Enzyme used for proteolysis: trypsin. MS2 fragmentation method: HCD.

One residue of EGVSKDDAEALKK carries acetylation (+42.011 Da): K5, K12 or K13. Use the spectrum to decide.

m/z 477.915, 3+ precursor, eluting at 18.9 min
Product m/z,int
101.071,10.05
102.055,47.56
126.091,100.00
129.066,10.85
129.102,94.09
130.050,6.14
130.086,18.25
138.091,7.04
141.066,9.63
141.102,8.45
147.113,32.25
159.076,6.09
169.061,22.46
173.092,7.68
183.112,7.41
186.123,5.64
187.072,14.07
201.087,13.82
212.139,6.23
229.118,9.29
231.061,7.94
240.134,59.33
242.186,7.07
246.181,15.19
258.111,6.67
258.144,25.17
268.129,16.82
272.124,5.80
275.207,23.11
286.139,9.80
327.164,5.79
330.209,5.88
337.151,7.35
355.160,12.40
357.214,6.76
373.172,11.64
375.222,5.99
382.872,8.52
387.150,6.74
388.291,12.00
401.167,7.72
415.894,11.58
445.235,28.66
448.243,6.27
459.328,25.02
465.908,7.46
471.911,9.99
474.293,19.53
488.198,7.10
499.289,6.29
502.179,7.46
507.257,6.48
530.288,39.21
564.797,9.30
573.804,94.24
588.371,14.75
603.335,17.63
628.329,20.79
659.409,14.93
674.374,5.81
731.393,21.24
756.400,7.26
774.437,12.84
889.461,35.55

The site is K5: EGVSK[Acetyl]DDAEALKK. For y8 2+ at 445.235, y4 at 459.328 and y8 at 889.461, K5 gives a match and placement on K12 gives none. The assignment to K5 agrees with y1 at 147.113, y8 2+ at 445.235 and y8 at 889.461, while the assignment to K13 does not.

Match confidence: 0.90
Fragment ions:
a1 102.055
K(ac)-NH3 immonium 126.091
y1-H2O 129.102
y1-NH3 130.086
y1 147.113
a2 159.076
b2-H2O 169.061
internal AE-CO 173.092
b2 187.072
internal AE 201.087
internal DD 231.061
internal LK 242.186
a3 258.144
b3-H2O 268.129
internal AEA 272.124
y2 275.207
b3 286.139
y6 2+ 330.209
b4-H2O 355.160
internal VSK[Acetyl] 357.214
b4 373.172
y10 3+ 382.872
internal DAEA 387.150
y3 388.291
internal K[Acetyl]DD 401.167
y11 3+ 415.894
y8 2+ 445.235
y4 459.328
precursor-H2O 3+ 471.911
internal SK[Acetyl]DD 488.198
y9 2+ 530.288
y10-H2O 2+ 564.797
y10 2+ 573.804
y5 588.371
y6 659.409
y7 774.437
y8 889.461